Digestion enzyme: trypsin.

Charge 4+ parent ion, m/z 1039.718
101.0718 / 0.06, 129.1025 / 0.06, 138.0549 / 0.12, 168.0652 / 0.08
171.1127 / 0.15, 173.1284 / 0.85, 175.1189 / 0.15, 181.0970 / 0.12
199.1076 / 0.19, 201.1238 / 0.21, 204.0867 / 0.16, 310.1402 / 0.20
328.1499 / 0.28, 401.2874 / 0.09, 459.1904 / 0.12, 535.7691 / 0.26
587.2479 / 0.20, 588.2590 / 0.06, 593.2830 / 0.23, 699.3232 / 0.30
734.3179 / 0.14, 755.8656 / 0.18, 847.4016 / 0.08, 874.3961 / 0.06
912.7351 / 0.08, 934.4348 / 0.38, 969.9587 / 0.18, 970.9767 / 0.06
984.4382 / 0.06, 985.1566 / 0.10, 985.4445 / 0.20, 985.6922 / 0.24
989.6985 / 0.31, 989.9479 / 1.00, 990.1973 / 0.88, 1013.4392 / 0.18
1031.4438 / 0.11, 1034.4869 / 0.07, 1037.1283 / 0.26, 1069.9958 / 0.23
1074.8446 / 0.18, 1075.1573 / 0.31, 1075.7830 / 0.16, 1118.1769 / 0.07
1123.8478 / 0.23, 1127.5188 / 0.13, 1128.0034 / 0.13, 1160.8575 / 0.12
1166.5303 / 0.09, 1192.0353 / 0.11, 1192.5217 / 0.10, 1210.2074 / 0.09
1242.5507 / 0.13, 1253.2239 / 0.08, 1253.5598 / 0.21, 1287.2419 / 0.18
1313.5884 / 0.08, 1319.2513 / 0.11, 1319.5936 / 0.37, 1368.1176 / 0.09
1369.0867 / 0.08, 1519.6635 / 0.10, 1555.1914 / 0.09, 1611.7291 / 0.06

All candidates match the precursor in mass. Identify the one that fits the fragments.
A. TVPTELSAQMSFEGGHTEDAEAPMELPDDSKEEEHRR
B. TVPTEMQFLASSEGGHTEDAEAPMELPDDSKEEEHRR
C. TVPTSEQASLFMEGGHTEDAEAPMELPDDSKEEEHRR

Final answer: B, TVPTEMQFLASSEGGHTEDAEAPMELPDDSKEEEHRR. Match counts for b and y ions: 18 for A, 26 for B and 17 for C.

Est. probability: 0.99
Peak annotations:
101.0718 → immonium Q
171.1127 → PT-CO internal
173.1284 → a2
175.1189 → y1
181.0970 → PT-H2O internal
199.1076 → PT internal
201.1238 → b2
310.1402 → PTE-H2O internal
328.1499 → PTE internal
459.1904 → PTEM internal
535.7691 → y8++
593.2830 → y9++
699.3232 → y11++
734.3179 → PTEMQF internal
755.8656 → y12++
874.3961 → y22+++
934.4348 → b8
969.9587 → y16++
984.4382 → y26+++
989.6985 → y35++++
989.9479 → y35++++ 13C
990.1973 → y35++++ 13C2
1013.4392 → y27+++
1034.4869 → y17++
1037.1283 → y28+++
1069.9958 → y18++
1123.8478 → y30+++
1127.5188 → y19++
1166.5303 → y31+++
1192.0353 → y20++
1210.2074 → y32+++
1242.5507 → y21++
1253.2239 → y33+++
1253.5598 → y33+++ 13C
1319.2513 → y35+++
1319.5936 → y35+++ 13C
1368.1176 → y24++
1519.6635 → y27++
1555.1914 → y28++
1611.7291 → y29++